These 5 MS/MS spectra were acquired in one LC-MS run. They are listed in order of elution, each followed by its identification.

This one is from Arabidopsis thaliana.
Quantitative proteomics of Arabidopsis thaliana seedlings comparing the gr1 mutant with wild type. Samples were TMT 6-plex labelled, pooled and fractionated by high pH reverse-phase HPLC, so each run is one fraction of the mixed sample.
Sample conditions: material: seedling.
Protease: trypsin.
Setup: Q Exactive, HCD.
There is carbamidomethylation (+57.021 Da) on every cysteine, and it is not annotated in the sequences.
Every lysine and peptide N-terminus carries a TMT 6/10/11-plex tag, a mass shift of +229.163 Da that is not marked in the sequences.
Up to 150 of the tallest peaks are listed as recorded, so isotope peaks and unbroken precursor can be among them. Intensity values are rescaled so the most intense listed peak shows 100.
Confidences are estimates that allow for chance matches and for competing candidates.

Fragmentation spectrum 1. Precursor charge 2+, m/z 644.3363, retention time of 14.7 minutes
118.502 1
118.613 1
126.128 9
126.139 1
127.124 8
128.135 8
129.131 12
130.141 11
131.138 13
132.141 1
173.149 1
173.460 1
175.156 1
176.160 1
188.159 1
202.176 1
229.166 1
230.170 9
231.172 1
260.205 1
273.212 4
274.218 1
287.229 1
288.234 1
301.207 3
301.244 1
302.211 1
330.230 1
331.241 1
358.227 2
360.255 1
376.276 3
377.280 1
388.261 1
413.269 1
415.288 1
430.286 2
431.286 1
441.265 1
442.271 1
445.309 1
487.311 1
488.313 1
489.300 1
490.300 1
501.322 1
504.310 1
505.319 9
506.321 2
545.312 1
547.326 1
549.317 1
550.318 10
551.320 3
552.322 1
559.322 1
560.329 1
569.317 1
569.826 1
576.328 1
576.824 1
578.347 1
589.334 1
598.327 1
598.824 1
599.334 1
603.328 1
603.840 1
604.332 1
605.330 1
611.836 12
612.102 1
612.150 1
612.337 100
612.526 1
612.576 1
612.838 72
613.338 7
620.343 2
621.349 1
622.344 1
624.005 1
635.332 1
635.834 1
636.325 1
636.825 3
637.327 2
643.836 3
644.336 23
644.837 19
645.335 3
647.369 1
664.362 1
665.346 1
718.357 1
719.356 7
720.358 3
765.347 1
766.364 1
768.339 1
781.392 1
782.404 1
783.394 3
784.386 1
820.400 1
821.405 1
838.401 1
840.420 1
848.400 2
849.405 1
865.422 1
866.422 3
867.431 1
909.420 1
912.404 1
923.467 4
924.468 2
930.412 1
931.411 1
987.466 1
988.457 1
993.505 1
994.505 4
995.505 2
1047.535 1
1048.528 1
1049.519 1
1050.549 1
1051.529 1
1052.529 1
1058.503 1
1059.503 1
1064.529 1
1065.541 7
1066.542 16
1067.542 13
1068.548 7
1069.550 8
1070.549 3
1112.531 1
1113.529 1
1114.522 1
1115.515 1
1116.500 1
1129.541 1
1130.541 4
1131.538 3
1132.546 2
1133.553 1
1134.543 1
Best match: AGM(ox)YDEK
Certainty: 90%
Elemental formula: C50[13C]8H92N10[15N]2O18S
Error: -0.1 ppm
Cleavages seen: 5 of 6
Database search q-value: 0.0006
Residues the ladder does not order: M3-Y4
Annotated peaks: 376.276 y1; 505.319 y2; 620.343 y3; 987.466 y6; 301.207 b1; 358.227 b2; 912.404 b6; 487.311 y2-H2O; 923.467 y6-CH4SO; 441.265 b3-CH4SO; 604.332 b4-CH4SO; 719.356 b5-CH4SO; 765.347 b5-H2O; 848.400 b6-CH4SO; 273.212 a1; 330.230 a2; 612.337 parent-CH4SO^2; 635.332 parent-H2O^2; 644.336 parent^2; 230.170 cleaved tag; 126.128 reporter ion; 127.124 reporter ion; 128.135 reporter ion; 129.131 reporter ion; 130.141 reporter ion; 131.138 reporter ion; 132.141 reporter ion+i; 231.172 cleaved tag+i; 274.218 a1+i; 302.211 b1+i; 377.280 y1+i; 442.271 b3-CH4SO+i; 506.321 y2+i; 605.330 b4-CH4SO+i; 612.838 parent-CH4SO^2+i; 613.338 parent-CH4SO^2+2i; 621.349 y3+i; 635.834 parent-H2O^2+i; 644.837 parent^2+i; 645.335 parent^2+2i; 720.358 b5-CH4SO+i; 849.405 b6-CH4SO+i; 924.468 y6-CH4SO+i

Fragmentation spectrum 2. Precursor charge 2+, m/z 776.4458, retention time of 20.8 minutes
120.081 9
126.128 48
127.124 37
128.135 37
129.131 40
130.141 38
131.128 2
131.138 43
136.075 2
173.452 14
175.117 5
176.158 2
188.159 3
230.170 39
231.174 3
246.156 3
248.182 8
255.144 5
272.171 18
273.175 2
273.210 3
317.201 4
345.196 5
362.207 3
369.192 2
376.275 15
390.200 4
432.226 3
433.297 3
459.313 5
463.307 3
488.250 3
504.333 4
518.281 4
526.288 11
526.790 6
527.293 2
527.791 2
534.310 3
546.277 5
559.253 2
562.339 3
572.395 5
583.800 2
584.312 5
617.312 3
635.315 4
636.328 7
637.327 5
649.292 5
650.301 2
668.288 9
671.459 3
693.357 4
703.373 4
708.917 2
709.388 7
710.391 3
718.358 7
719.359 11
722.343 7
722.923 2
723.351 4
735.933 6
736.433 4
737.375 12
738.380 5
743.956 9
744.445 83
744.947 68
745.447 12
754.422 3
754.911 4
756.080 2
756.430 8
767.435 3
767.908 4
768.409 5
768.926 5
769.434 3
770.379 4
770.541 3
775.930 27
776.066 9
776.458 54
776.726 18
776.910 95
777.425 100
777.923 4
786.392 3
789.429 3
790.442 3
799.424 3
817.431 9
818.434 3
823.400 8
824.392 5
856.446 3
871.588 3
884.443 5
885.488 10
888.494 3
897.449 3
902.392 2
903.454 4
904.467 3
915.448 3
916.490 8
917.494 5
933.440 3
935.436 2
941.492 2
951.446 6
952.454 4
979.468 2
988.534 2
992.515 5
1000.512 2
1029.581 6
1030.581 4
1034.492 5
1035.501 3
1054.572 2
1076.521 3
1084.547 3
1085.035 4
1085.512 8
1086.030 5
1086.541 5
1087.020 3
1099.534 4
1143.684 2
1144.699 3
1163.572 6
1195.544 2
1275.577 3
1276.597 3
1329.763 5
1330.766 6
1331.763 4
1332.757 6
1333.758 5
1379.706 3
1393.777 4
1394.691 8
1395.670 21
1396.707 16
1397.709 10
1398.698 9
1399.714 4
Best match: DSNATVVLM(ox)K
Certainty: 90%
Elemental formula: C61[13C]8H120N14[15N]2O21S
Error: +1.7 ppm
Cleavages seen: 9 of 9
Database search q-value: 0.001
Residues the ladder does not order: none
Annotated peaks: 376.275 y1; 345.196 b1; 432.226 b2; 546.277 b3; 617.312 b4; 718.358 b5; 817.431 b6; 916.490 b7; 1029.581 b8; 459.313 y2-CH4SO; 572.395 y3-CH4SO; 770.541 y5-CH4SO; 871.588 y6-CH4SO; 799.424 b6-H2O; 317.201 a1; 518.281 a3; 789.429 a6; 744.445 parent-CH4SO^2; 767.435 parent-H2O^2; 230.170 cleaved tag; 126.128 reporter ion; 127.124 reporter ion; 128.135 reporter ion; 129.131 reporter ion; 130.141 reporter ion; 131.138 reporter ion; 231.174 cleaved tag+i; 744.947 parent-CH4SO^2+i; 745.447 parent-CH4SO^2+2i; 818.434 b6+i; 917.494 b7+i; 1030.581 b8+i

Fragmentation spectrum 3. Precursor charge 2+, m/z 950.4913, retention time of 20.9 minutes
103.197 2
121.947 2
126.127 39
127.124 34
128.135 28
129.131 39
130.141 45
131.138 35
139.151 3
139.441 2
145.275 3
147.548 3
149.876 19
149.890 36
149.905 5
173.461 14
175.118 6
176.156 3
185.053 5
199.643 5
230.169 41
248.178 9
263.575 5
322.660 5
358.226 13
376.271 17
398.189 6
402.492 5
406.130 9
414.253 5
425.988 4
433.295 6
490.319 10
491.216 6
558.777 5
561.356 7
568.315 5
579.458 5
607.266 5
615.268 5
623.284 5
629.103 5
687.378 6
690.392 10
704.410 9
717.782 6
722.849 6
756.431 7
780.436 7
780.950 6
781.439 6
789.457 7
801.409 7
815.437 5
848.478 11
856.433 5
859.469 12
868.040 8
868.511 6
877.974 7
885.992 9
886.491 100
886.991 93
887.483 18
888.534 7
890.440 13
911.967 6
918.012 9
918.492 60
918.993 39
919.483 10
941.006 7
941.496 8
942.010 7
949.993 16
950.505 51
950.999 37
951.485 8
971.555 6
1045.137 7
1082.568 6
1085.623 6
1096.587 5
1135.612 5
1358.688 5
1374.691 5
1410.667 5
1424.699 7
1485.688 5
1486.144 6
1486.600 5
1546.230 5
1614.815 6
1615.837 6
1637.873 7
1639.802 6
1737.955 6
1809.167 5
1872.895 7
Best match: M(ox)TLCNM(ox)VVEAGGK
Certainty: 90%
Elemental formula: C73[13C]8H140N18[15N]2O25S3
Error: +0.6 ppm
Cleavages seen: 7 of 12
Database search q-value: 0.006
Residues the ladder does not order: M1-M6
Annotated peaks: 376.271 y1; 433.295 y2; 490.319 y3; 561.356 y4; 690.392 y5; 789.457 y6; 888.534 y7; 1410.667 b10; 414.253 b2-CH4SO; 801.409 b5-CH4SO; 918.492 parent-CH4SO^2; 941.496 parent-H2O^2; 230.169 cleaved tag; 126.127 reporter ion; 127.124 reporter ion; 128.135 reporter ion; 129.131 reporter ion; 130.141 reporter ion; 131.138 reporter ion; 918.993 parent-CH4SO^2+i

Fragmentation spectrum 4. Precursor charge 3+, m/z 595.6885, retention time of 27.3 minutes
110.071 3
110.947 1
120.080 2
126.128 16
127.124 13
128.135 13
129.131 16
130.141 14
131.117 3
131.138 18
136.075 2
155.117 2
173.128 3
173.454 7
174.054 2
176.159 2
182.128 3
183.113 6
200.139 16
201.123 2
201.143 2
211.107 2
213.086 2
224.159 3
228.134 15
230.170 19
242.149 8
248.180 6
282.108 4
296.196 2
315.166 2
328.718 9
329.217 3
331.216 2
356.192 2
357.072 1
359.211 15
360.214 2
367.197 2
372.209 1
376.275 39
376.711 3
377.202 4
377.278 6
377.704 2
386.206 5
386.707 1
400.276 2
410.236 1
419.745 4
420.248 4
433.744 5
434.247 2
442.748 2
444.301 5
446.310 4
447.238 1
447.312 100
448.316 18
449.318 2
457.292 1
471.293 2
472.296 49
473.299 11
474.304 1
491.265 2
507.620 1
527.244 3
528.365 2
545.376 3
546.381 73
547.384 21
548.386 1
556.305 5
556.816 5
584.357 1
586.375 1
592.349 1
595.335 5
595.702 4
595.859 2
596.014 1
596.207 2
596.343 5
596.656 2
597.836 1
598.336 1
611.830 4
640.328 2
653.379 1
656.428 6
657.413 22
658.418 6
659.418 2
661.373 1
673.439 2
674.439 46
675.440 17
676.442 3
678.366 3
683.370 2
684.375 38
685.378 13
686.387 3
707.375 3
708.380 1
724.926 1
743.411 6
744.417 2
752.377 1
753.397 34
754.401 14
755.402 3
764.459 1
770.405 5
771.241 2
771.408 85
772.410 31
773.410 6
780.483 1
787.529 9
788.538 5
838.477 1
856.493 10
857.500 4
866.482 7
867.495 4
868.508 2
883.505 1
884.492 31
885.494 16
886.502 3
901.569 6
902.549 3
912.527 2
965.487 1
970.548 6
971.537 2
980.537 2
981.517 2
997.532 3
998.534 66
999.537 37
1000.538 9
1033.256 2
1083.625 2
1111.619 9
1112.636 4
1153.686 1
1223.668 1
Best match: EIPDSINIQVAK
Certainty: 99%
Elemental formula: C74[13C]8H139N17[15N]2O24
Error: -0.7 ppm
Cleavages seen: 10 of 11
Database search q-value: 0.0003
Residues the ladder does not order: P3-D4
Annotated peaks: 376.275 y1; 447.312 y2; 224.159 y2^2; 546.381 y3; 674.439 y4; 787.529 y5; 901.569 y6; 359.211 b1; 472.296 b2; 684.375 b4; 771.408 b5; 884.492 b6; 998.534 b7; 1111.619 b8; 656.428 y4-H2O; 657.413 y4-NH3; 753.397 b5-H2O; 866.482 b6-H2O; 981.517 b7-NH3; 331.216 a1; 444.301 a2; 743.411 a5; 856.493 a6; 1083.625 a8; 173.128 internal SI-CO; 183.113 internal SI-H2O; 200.139 internal IN-CO; 201.123 internal SI; 213.086 internal PD; 228.134 internal IN; 242.149 internal IQ; 315.166 internal SIN; 356.192 internal NIQ; 527.244 internal PDSIN; 640.328 internal PDSINI; 230.170 cleaved tag; 126.128 reporter ion; 127.124 reporter ion; 128.135 reporter ion; 129.131 reporter ion; 130.141 reporter ion; 131.138 reporter ion; 201.143 internal IN-CO+i; 360.214 b1+i; 377.278 y1+i; 448.316 y2+i; 449.318 y2+2i; 473.299 b2+i; 474.304 b2+2i; 547.384 y3+i; 548.386 y3+2i; 658.418 y4-NH3+i; 659.418 y4-NH3+2i; 675.440 y4+i; 676.442 y4+2i; 685.378 b4+i; 686.387 b4+2i; 744.417 a5+i; 754.401 b5-H2O+i; 755.402 b5-H2O+2i; 772.410 b5+i; 773.410 b5+2i; 788.538 y5+i; 857.500 a6+i; 885.494 b6+i; 886.502 b6+2i; 999.537 b7+i; 1000.538 b7+2i

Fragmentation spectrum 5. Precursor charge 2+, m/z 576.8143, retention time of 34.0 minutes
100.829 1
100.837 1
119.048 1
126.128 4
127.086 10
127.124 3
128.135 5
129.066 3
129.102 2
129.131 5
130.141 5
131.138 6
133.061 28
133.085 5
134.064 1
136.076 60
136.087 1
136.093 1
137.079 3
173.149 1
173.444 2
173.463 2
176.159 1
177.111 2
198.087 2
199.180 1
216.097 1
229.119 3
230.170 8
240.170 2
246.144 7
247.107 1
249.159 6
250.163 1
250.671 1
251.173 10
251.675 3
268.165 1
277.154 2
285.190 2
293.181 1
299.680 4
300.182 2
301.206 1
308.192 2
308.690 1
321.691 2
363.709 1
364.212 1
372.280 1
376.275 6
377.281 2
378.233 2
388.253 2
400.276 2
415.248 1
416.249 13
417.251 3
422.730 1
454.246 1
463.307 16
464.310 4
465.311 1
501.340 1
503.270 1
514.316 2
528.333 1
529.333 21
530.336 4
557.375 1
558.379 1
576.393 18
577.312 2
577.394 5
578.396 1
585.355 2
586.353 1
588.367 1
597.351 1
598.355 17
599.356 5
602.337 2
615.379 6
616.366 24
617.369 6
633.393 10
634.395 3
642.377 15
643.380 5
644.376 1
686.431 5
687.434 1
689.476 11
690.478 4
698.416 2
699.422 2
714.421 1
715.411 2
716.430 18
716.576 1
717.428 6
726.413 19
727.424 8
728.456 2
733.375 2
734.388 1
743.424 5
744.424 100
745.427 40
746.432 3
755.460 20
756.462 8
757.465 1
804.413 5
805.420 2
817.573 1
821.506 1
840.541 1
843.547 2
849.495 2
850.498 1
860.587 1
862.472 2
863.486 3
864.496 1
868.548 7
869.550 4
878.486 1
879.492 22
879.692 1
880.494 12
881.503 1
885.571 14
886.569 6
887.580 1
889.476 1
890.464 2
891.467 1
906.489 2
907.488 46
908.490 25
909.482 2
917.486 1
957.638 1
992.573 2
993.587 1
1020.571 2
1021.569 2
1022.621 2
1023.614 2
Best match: WLSQYIN
Certainty: 99%
Elemental formula: C52[13C]4H82N11[15N]O14
Error: -3.3 ppm
Cleavages seen: 6 of 6
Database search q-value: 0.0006
Residues the ladder does not order: none
Annotated peaks: 133.061 y1; 246.144 y2; 416.249 b1; 529.333 b2; 616.366 b3; 744.424 b4; 907.488 b5; 1020.571 b6; 229.119 y2-NH3; 598.355 b3-H2O; 726.413 b4-H2O; 889.476 b5-H2O; 890.464 b5-NH3; 388.253 a1; 501.340 a2; 588.367 a3; 716.430 a4; 879.492 a5; 992.573 a6; 198.087 internal SQ-H2O; 216.097 internal SQ; 249.159 internal YI-CO; 277.154 internal YI; 136.076 immonium Y; 230.170 cleaved tag; 126.128 reporter ion; 127.124 reporter ion; 128.135 reporter ion; 129.131 reporter ion; 130.141 reporter ion; 131.138 reporter ion; 134.064 y1+i; 137.079 immonium Y+i; 250.163 internal YI-CO+i; 417.251 b1+i; 530.336 b2+i; 599.356 b3-H2O+i; 617.369 b3+i; 717.428 a4+i; 745.427 b4+i; 746.432 b4+2i; 880.494 a5+i; 881.503 a5+2i; 891.467 b5-NH3+i; 908.490 b5+i; 1021.569 b6+i